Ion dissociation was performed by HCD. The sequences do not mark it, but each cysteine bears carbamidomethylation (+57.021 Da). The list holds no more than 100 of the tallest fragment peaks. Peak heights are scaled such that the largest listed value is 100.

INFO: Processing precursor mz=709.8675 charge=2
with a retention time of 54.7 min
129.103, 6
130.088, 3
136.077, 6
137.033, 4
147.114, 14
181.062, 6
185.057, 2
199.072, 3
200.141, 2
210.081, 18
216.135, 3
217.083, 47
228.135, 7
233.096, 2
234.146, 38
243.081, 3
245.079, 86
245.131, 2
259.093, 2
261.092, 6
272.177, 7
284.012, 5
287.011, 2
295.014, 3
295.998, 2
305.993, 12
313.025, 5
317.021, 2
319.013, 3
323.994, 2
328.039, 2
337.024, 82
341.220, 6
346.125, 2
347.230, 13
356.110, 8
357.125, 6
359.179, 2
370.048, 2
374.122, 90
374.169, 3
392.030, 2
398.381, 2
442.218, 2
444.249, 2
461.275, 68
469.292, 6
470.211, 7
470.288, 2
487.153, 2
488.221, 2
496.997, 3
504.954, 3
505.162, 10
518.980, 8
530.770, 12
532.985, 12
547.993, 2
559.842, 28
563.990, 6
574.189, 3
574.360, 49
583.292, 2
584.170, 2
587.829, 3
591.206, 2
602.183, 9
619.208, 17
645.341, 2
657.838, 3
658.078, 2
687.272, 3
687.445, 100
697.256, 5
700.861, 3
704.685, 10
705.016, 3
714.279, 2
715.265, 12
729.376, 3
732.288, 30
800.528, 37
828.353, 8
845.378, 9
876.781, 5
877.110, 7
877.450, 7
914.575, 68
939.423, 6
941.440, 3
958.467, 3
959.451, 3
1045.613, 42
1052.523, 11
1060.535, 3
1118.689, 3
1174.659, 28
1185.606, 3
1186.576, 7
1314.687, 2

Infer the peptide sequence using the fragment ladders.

Precursor: m/z 709.8675; charge: 2+; neutral mass: 1417.720 Da.

y series, C-terminal residue first, counted from water plus a proton (19.018):
y1 147.114: +128.096 = K
y2 234.146: +87.032 = S
y3 347.230: +113.084 = L/I
y4 461.275: +114.045 = N
y5 574.360: +113.085 = L/I
y6 687.445: +113.085 = L/I
y7 800.528: +113.083 = L/I
y8 914.575: +114.047 = N
y9 1045.613: +131.038 = M
y10 1174.659: +129.046 = E
What is left from the last y ion to MH+: 244.07 = a gap (could be D + E, or M(+15.99) + P, in either order)

b series, read from the N-terminus, beginning at a proton (1.007):
b2 245.079: +244.072 = a gap (could be D + E, or M(+15.99) + P, in either order)
b3 374.122: +129.043 = E
b4 505.162: +131.040 = M
b5 619.208: +114.046 = N
b6 732.288: +113.080 = L/I
b7 845.378: +113.090 = L/I
b8 958.467: +113.089 = L/I

That gives <gap 244.072>EMNLLLNLSK; these steps do not settle the rest. L = Leu or Ile.

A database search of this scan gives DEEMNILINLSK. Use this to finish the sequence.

244.072 = DE (calculated 244.070)
Total: 1417.712 Da calculated, 1417.720 Da from the precursor.

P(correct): 99%
Fragment ions:
129.103,y1-H2O
130.088,y1-NH3
147.114,y1
200.141,int NI-CO
216.135,y2-H2O
217.083,a2
228.135,int NI
233.096,int EM-CO
234.146,y2
243.081,int EM-H2O
245.079,b2
259.093,int EE
261.092,int EM
341.220,int NIL
346.125,a3
347.230,y3
356.110,b3-H2O
359.179,int MNI
374.122,b3
444.249,y4-NH3
461.275,y4
487.153,b4-H2O
488.221,int EMNI
505.162,b4
574.360,y5
587.829,y10++
602.183,b5-NH3
619.208,b5
687.445,y6
700.861,parent-H2O++
714.279,b6-H2O
715.265,b6-NH3
732.288,b6
800.528,y7
828.353,b7-NH3
845.378,b7
914.575,y8
941.440,b8-NH3
958.467,b8
1045.613,y9
1174.659,y10